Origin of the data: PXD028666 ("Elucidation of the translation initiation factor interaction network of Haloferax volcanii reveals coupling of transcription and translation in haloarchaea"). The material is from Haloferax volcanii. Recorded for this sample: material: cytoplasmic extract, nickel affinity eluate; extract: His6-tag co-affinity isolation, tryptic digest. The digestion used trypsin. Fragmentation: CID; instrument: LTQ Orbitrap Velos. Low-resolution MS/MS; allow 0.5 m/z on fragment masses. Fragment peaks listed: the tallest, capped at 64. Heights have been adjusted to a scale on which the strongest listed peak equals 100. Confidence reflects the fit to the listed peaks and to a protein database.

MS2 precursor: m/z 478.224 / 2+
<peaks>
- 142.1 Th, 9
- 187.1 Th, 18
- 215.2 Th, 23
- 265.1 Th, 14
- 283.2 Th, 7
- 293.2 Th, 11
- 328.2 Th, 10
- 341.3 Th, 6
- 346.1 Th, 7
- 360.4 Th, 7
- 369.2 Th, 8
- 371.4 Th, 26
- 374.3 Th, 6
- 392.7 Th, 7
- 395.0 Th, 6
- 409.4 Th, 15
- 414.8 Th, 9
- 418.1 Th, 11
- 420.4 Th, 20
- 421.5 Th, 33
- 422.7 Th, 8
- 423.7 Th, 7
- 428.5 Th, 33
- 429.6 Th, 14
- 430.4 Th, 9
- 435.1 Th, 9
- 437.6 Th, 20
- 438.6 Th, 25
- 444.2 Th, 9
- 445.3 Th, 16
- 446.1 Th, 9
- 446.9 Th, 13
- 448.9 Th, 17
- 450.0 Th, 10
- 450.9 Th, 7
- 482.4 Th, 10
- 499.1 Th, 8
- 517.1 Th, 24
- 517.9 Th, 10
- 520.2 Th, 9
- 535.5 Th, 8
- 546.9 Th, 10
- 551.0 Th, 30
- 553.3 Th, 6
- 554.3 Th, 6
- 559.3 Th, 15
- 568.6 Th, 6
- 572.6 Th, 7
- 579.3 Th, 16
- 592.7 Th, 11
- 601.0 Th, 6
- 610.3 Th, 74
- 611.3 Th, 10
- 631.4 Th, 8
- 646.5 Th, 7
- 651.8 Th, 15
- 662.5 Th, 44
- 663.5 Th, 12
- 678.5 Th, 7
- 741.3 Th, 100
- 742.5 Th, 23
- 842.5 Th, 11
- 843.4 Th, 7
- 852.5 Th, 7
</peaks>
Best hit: ITMGAGM(+15.99)MK (about even, 60%); ITMGAGMM(+15.99)K (less likely, 35%)
Peak labels (first sequence):
<peaks>
- 142.1 Th, 9 <none>
- 187.1 Th, 18 <a(2)>
- 215.2 Th, 23 <b(2)>
- 265.1 Th, 14 <none>
- 283.2 Th, 7 <none>
- 293.2 Th, 11 <none>
- 328.2 Th, 10 <b(3)-H2O>
- 341.3 Th, 6 <none>
- 346.1 Th, 7 <b(3)>
- 360.4 Th, 7 <none>
- 369.2 Th, 8 <none>
- 371.4 Th, 26 <y(7)++>
- 374.3 Th, 6 <none>
- 392.7 Th, 7 <none>
- 395.0 Th, 6 <none>
- 409.4 Th, 15 <none>
- 414.8 Th, 9 <none>
- 418.1 Th, 11 <none>
- 420.4 Th, 20 <none>
- 421.5 Th, 33 <y(8)++>
- 422.7 Th, 8 <none>
- 423.7 Th, 7 <none>
- 428.5 Th, 33 <none>
- 429.6 Th, 14 <none>
- 430.4 Th, 9 <none>
- 435.1 Th, 9 <none>
- 437.6 Th, 20 <none>
- 438.6 Th, 25 <none>
- 444.2 Th, 9 <none>
- 445.3 Th, 16 <none>
- 446.1 Th, 9 <none>
- 446.9 Th, 13 <none>
- 448.9 Th, 17 <none>
- 450.0 Th, 10 <none>
- 450.9 Th, 7 <none>
- 482.4 Th, 10 <y(4)>
- 499.1 Th, 8 <none>
- 517.1 Th, 24 <none>
- 517.9 Th, 10 <none>
- 520.2 Th, 9 <none>
- 535.5 Th, 8 <none>
- 546.9 Th, 10 <none>
- 551.0 Th, 30 <none>
- 553.3 Th, 6 <y(5)>
- 554.3 Th, 6 <none>
- 559.3 Th, 15 <none>
- 568.6 Th, 6 <none>
- 572.6 Th, 7 <none>
- 579.3 Th, 16 <none>
- 592.7 Th, 11 <none>
- 601.0 Th, 6 <none>
- 610.3 Th, 74 <y(6)>
- 611.3 Th, 10 <y(6) isotope>
- 631.4 Th, 8 <none>
- 646.5 Th, 7 <none>
- 651.8 Th, 15 <none>
- 662.5 Th, 44 <none>
- 663.5 Th, 12 <none>
- 678.5 Th, 7 <b(7)>
- 741.3 Th, 100 <y(7)>
- 742.5 Th, 23 <y(7) isotope>
- 842.5 Th, 11 <y(8)>
- 843.4 Th, 7 <none>
- 852.5 Th, 7 <none>
</peaks>